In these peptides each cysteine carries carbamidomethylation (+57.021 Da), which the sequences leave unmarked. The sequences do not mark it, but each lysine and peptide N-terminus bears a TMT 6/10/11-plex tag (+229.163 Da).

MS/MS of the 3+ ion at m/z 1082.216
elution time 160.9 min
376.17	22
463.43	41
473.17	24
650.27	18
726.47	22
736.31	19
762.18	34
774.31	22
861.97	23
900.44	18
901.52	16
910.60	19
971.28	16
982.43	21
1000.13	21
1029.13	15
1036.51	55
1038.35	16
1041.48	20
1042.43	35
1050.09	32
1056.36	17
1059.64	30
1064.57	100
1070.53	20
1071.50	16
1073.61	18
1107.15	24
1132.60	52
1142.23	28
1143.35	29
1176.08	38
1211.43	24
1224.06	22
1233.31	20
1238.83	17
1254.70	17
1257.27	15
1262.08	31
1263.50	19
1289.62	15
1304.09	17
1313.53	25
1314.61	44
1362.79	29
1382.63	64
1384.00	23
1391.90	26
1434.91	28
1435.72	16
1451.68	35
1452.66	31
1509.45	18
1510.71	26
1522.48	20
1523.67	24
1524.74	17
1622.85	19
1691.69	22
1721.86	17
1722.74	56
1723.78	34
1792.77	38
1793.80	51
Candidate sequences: {"YSFWDQQ(+0.98)EPVIVAPEVDTSSSSVSK": "50%", "YSFWDQQEPVIVAPEVDTSSSSVSK isolated at M+1": "20%", "YSFWDQ(+0.98)QEPVIVAPEVDTSSSSVSK": "10%"}
Source protein: Kinesin-like protein KIF13B (KIF13B, Q9NQT8)
Organism: Homo sapiens
Fragment ions under the best match: 1722.74 b12; 1793.80 b13; 1314.61 b8; 463.43 y2; 1451.68 y12; 762.18 y13++; 1723.78 b12 M+1; 1452.66 y12 M+1; 1391.90 b23++; 1510.71 b10; 1211.43 b19++; 861.97 b12++; 726.47 y12++; 376.17 y1; 736.31 y5; 910.60 y7; 900.44 a5; 1056.36 b6; 1038.35 b6-H2O; 1289.62 b21-H2O++

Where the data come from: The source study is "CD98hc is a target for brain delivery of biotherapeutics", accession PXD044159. Origin (species): Homo sapiens. Digestion enzyme: trypsin. Tandem mass spectra were obtained on Orbitrap Fusion by means of CID fragmentation. Fragment masses are of low resolution, good to about 0.5 m/z.